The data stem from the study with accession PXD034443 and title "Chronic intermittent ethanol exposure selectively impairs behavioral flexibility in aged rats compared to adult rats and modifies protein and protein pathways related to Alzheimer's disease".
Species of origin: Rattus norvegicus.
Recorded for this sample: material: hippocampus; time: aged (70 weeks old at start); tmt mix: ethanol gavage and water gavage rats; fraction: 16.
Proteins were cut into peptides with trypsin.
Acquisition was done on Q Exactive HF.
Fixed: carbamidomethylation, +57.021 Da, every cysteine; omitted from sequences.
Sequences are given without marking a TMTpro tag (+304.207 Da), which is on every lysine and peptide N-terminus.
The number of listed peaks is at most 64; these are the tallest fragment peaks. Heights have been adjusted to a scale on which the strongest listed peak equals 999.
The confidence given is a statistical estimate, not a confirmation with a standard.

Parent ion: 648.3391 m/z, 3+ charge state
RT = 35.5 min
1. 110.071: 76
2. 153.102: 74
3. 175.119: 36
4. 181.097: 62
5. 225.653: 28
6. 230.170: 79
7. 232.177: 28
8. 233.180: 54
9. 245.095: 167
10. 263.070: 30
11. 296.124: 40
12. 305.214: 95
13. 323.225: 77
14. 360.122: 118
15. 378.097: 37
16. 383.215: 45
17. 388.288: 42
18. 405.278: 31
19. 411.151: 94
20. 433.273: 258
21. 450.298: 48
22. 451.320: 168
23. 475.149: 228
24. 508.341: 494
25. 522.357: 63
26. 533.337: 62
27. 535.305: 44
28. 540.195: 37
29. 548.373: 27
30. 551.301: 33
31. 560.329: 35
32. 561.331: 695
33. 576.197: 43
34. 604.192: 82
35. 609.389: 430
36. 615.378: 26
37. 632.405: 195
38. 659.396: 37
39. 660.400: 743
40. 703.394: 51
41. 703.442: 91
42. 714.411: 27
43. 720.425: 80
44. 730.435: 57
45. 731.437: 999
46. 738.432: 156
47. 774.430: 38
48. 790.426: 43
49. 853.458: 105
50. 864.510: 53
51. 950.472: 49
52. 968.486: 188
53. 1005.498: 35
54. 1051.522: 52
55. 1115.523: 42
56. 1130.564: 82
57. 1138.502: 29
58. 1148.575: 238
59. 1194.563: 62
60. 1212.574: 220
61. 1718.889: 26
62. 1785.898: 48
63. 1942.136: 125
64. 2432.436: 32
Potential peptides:
#1 QQVAPM[Oxidation]DDETGK - almost certain, 99%
Error: -0.4 ppm
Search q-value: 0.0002
Annotation: y1 (451.320), y2 (508.341), y3 (609.389), y4 (738.432), y5 (853.458), y6 (968.486), y7 (1115.523), y8 (1212.574), b1 (433.273), b2 (561.331), b3 (660.400), b4 (731.437), y4-H2O (720.425), y6-H2O (950.472), y7-CH4SO (1051.522), y8-CH4SO (1148.575), y8-H2O (1194.563), b4-NH3 (714.411), a1 (405.278), a2 (533.337), a3 (632.405), a4 (703.442), internal PM[Oxidation] (245.095), internal M[Oxidation]D (263.070), internal PM[Oxidation]D (360.122), internal M[Oxidation]DD (378.097), internal PM[Oxidation]DD (475.149), internal PM[Oxidation]DDE (604.192), intact tag (305.214)